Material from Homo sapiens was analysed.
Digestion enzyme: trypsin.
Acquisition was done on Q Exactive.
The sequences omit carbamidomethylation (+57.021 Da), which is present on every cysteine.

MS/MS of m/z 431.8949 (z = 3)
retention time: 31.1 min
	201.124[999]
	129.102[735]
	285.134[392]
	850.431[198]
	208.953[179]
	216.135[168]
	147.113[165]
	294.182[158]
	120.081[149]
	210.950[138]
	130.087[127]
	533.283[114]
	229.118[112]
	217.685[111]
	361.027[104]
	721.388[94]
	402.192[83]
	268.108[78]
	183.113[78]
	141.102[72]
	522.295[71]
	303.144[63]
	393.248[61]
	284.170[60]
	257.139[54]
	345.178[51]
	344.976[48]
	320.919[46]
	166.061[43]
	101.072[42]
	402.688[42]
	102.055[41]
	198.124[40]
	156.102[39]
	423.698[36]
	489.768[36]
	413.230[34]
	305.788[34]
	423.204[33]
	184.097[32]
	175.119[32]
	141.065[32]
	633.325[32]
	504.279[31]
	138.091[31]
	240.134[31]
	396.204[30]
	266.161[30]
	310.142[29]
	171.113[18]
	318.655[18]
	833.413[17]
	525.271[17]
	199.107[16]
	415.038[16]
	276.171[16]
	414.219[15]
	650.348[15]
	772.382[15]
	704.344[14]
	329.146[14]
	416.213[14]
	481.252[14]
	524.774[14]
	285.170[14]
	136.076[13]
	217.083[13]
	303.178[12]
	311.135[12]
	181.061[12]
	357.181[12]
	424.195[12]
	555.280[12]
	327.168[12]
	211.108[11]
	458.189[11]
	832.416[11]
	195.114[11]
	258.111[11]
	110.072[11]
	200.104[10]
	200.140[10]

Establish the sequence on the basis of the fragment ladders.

Charge 3+ and m/z 431.8949 put the neutral mass of the precursor at 1292.663 Da.

y ladder, read from the C-terminal end, beginning with water plus a proton (19.018):
y1 147.113: +128.095 = K
y2 294.182: +147.069 = F
y3 393.248: +99.066 = V
y4 522.295: +129.047 = E
y5 650.348: +128.053 = Q
y6 721.388: +71.040 = A
y7 850.431: +129.043 = E
From the last y ion to the whole peptide (MH+): 443.24 = a stretch of undetermined residues

b series, read from the N-terminus, starting from a proton (1.007):
b2 229.118: +228.111 = a gap consistent with D + L/I, or E + V, or M + P
b ion 772.382: +543.264 = a stretch of undetermined residues

Joining the ladders at b 229.118 and y 850.431: 215.13 = a gap consistent with K + S

Putting the steps together: [228.111][215.13]EAQEVFK. This is not a full sequence.

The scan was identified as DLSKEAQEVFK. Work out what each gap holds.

The gap of 228.111 is DL, calculated 228.111.
The gap of 215.13 is SK, calculated 215.127.
Whole peptide: calculated 1292.661 Da, measured 1292.663.

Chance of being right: 0.99
Peak labels:
y1 147.11
y2 294.18
y3 393.25
y4 522.30
y5 650.35
y6 721.39
y7 850.43
y8++ 489.77
y9++ 533.28
b2 229.12
b7 772.38
y1-H2O 129.10
y1-NH3 130.09
y2-H2O 276.17
y4-H2O 504.28
y5-NH3 633.33
y7-H2O 832.42
y7-NH3 833.41
y8-NH3++ 481.25
y9-NH3++ 524.77
b2-H2O 211.11
b5-H2O 555.28
a2 201.12
int. SK-H2O 198.12
int. AQ 200.10
int. SK 216.14
int. QE 258.11
int. EAQ-H2O 311.14
int. SKE-H2O 327.17
int. EAQ 329.15
int. SKE 345.18
int. SKEA 416.21
int. EAQE 458.19
Imm-Q 101.07
Imm-E 102.06
Imm-F 120.08
y9-NH3++ iso1 525.27